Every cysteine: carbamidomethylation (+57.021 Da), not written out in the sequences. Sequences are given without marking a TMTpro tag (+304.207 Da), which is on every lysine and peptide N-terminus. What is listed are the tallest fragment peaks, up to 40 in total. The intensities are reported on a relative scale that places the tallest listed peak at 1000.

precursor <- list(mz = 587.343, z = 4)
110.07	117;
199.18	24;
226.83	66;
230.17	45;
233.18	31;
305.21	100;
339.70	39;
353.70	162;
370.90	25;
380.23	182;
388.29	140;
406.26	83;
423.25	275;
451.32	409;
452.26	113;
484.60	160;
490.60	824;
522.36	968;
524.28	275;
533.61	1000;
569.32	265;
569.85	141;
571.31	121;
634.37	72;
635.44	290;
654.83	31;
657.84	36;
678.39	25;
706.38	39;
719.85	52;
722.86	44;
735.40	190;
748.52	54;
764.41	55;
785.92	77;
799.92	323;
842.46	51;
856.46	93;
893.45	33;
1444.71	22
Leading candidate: TYHKESDELIAK
Reliability: 0.99
Modified residues: only the fixed ones
Molecular formula: C87[13C]21H175N19[15N]6O31
Calculated monoisotopic mass: 2345.3412 Da
Intensity explained: 84%
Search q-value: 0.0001
Neutral mass: 2345.343 Da
Order not shown by the fragments: none
Peaks accounted for: 533.61 b8 3+ | 522.36 y2 | 490.60 b7 3+ | 451.32 y1 | 799.92 b8 2+ | 635.44 y3 | 423.25 b5 3+ | 569.32 b2 | 735.40 b7 2+ | 380.23 b4 3+ | 353.70 b3 2+ | 569.85 b4 2+ | 571.31 b9 3+ | 110.07 imm. H | 452.26 b6 3+ | 305.21 intact tag | 856.46 b9 2+ | 406.26 b1 | 634.37 b5 2+ | 764.41 KESD internal | 748.52 y4 | 706.38 b3 | 678.39 a3

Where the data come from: For digestion, trypsin was used. MS/MS acquired on Orbitrap Fusion Lumos.